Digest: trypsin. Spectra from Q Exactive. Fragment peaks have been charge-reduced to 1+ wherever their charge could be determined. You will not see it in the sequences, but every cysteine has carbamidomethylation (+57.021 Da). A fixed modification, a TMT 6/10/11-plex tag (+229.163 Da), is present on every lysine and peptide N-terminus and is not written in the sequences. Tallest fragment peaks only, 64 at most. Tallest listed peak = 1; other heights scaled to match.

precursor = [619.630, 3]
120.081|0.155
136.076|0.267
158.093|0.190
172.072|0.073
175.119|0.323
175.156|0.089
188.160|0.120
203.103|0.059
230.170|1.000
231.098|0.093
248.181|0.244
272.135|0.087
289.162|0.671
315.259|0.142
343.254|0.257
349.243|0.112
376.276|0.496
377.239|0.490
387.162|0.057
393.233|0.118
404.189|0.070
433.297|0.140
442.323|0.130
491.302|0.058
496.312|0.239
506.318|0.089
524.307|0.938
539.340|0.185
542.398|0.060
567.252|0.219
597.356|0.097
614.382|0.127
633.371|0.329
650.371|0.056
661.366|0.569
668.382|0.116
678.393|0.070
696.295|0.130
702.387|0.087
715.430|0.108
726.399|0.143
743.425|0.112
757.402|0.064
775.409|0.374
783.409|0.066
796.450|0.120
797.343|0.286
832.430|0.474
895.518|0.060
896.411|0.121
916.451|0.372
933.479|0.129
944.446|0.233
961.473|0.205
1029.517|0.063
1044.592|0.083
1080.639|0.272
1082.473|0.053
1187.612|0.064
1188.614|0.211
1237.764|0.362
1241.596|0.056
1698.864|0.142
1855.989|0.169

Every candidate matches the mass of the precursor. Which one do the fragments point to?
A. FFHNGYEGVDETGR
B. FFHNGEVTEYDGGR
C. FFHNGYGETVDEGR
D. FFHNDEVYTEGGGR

Best fit: B

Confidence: 99%
Fragment ions: 120.081 -> imm. F, 136.076 -> imm. Y, 158.093 -> y1-17, 172.072 -> int NG, 175.119 -> y1, 203.103 -> int TE-28, 230.170 -> cleaved tag, 231.098 -> int TE, 272.135 -> y3-17, 289.162 -> y3, 349.243 -> a1, 377.239 -> b1, 387.162 -> y4-17, 404.189 -> y4, 496.312 -> a2, 524.307 -> b2, 567.252 -> y5, 633.371 -> a3, 661.366 -> b3, 696.295 -> y6, 757.402 -> b4-18, 775.409 -> b4, 797.343 -> y7, 832.430 -> b5, 896.411 -> y8, 933.479 -> a6, 944.446 -> b6-17, 961.473 -> b6, 1082.473 -> y10